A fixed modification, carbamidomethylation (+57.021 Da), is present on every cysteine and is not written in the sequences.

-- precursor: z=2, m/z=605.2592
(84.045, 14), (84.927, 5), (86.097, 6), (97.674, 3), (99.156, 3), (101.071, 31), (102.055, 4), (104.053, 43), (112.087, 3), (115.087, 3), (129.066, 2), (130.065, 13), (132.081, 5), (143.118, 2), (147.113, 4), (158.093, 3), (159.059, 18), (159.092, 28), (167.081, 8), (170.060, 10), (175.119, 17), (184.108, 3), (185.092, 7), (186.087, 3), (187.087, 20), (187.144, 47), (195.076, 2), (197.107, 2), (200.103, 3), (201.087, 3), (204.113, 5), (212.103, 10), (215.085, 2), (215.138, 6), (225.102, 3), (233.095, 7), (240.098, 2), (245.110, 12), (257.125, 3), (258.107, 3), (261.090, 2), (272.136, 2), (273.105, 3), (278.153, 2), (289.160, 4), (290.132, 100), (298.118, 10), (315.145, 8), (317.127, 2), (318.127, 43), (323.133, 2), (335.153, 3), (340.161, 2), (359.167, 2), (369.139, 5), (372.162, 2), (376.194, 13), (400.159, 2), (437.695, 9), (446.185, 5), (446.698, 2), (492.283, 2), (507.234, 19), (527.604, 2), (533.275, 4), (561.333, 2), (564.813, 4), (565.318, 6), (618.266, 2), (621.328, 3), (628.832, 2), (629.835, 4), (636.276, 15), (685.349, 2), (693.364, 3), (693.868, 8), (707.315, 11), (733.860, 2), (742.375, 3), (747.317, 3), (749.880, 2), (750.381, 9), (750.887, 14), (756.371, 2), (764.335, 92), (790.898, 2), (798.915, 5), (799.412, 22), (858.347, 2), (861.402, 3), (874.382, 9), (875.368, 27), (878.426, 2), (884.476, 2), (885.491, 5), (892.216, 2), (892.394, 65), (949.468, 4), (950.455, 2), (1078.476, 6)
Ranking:
1. MWQGAEMSNR - firm, 99%
Mods: none; Formula: C49H76N16O16S2; Precursor error: -2.3 ppm; Explained intensity: 63%; Bonds covered: 9 of 9; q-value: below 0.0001; Source protein: Small ribosomal subunit protein mS29 (LtaPh_1200400, A0A640KGW8); Residues: 486-495; Taxon: Leishmania tarentolae; Observed mass: 1208.504 Da
Fragment matches: 84.045 [imm E-H2O] | 101.071 [imm Q] | 102.055 [imm E] | 104.053 [imm M] | 112.087 [imm R-NH3] | 129.066 [int. GA] | 158.093 [y1-NH3+] | 159.092 [imm W] | 175.119 [y1+] | 186.087 [int. QG] | 201.087 [int. AE] | 233.095 [int. EM-CO] | 240.098 [int. GAE-H2O] | 257.125 [int. QGA] | 258.107 [int. GAE] | 261.090 [int. EM] | 272.136 [y2-NH3+] | 289.160 [y2+] | 290.132 [a2+] | 315.145 [int. WQ] | 318.127 [b2+] | 359.167 [y3-NH3+] | 376.194 [y3+] | 437.695 [y8-H2O++] | 446.185 [b3+] | 446.698 [y8++] | 507.234 [y4+] | 618.266 [y5-H2O+] | 636.276 [y5+] | 707.315 [y6+] | 764.335 [y7+] | 874.382 [y8-H2O+] | 875.368 [y8-NH3+] | 892.394 [y8+] | 1078.476 [y9+]

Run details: The study covers Leishmania tarentolae and Trypanosoma cruzi cruzi. Enzyme: trypsin. Instrument = Q Exactive; fragmentation = HCD.